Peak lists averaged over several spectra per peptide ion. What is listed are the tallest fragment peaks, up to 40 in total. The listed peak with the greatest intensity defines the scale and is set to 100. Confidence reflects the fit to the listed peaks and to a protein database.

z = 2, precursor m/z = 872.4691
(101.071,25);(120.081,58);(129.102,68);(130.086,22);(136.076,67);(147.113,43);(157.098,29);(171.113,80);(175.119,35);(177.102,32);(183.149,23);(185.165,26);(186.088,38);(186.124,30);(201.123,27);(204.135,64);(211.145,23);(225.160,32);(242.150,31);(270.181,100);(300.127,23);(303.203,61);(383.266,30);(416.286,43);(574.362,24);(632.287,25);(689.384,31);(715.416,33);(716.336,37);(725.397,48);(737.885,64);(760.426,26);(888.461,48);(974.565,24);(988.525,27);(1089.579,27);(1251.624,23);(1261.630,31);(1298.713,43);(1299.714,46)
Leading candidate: GVLPT[Methyl]C[Carbamidomethyl]QDTGTAIIVGK - 0.90
Mods: methylation on T5 and carbamidomethylation on C6 | Formula: C75H130N20O25S | Calculated monoisotopic mass: 1742.9237 Da | Cleavages seen: 6 of 16 | Order not fixed by the main ion series: G1-V2, P4-I13
Fragment matches:
(101.071,25) Imm-Q;(120.081,58) n/a;(129.102,68) a2;(130.086,22) y1-NH3;(136.076,67) n/a;(147.113,43) y1;(157.098,29) b2;(171.113,80) n/a;(175.119,35) n/a;(177.102,32) n/a;(183.149,23) n/a;(185.165,26) n/a;(186.088,38) n/a;(186.124,30) y2-H2O;(201.123,27) n/a;(204.135,64) y2;(211.145,23) n/a;(225.160,32) n/a;(242.150,31) n/a;(270.181,100) b3;(300.127,23) n/a;(303.203,61) y3;(383.266,30) internal IIVG;(416.286,43) y4;(574.362,24) n/a;(632.287,25) n/a;(689.384,31) n/a;(715.416,33) n/a;(716.336,37) n/a;(725.397,48) n/a;(737.885,64) y14^2;(760.426,26) n/a;(888.461,48) n/a;(974.565,24) n/a;(988.525,27) n/a;(1089.579,27) n/a;(1251.624,23) n/a;(1261.630,31) n/a;(1298.713,43) n/a;(1299.714,46) n/a

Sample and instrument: Sample origin: Escherichia coli. Fragment ions were generated by HCD.